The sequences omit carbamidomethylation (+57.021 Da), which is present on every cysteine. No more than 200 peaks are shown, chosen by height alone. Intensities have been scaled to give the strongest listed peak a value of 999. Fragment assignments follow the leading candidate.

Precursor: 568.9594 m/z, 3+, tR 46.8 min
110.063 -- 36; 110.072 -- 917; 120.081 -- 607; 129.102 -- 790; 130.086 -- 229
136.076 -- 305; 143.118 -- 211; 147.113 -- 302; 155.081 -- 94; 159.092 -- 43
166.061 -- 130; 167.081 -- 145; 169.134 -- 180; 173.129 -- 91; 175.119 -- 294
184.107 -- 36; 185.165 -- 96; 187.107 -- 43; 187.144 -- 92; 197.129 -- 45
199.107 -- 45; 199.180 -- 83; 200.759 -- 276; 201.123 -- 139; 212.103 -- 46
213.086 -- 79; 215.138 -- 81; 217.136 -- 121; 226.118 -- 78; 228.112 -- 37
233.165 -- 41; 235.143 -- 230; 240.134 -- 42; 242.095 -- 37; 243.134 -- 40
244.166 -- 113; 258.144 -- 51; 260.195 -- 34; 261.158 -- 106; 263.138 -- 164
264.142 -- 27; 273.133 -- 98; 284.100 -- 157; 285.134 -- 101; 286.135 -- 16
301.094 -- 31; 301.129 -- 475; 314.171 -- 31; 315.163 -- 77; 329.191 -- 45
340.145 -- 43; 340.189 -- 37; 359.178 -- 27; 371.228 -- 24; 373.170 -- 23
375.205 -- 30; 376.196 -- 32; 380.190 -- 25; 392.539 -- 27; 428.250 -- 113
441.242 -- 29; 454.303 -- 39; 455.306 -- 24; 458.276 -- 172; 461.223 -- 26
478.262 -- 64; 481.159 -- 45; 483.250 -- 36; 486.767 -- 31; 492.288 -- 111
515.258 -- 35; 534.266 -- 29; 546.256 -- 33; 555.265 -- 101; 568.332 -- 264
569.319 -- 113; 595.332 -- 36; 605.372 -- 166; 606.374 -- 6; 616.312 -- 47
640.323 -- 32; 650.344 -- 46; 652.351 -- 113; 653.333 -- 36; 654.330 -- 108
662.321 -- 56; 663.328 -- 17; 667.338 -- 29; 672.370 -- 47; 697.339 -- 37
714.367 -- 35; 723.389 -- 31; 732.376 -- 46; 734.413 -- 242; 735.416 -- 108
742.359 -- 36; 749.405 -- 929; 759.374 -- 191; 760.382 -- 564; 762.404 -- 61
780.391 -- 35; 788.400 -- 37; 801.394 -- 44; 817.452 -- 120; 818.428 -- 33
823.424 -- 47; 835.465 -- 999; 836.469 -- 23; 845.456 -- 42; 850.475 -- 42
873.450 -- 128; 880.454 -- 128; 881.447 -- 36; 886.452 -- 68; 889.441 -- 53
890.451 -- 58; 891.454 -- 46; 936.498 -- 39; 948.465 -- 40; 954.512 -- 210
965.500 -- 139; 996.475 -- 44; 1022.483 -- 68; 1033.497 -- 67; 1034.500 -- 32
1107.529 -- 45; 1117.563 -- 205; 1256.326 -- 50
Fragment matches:
- y1, 175.119
- y4, 458.276
- y5, 595.332
- y6, 652.351
- y7, 749.405
- y7++, 375.205
- y13++, 723.389
- b3, 359.178
- y4-NH3, 441.242
- y7-NH3, 732.376
- y14-NH3++, 780.391
- b2-H2O, 242.095
- b5-H2O, 555.265
- b6-H2O, 654.330
- b7-H2O, 801.394
- int. VVD, 314.171
- immonium H, 110.072
- immonium F, 120.081
Best hit: QMVVDVFHPGHPSVR
P(correct): 0.90
Alternative assignments: none
Modifications: none
Elemental formula: C76H117N23O20S
From protein: 40S ribosomal protein S24 (LOC408799, A0A7M7R585)

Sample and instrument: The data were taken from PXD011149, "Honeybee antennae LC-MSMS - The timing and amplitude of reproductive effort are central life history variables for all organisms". Organism of origin: Apis mellifera. Proteolytic enzyme: trypsin. Mass spectrometer: Q Exactive.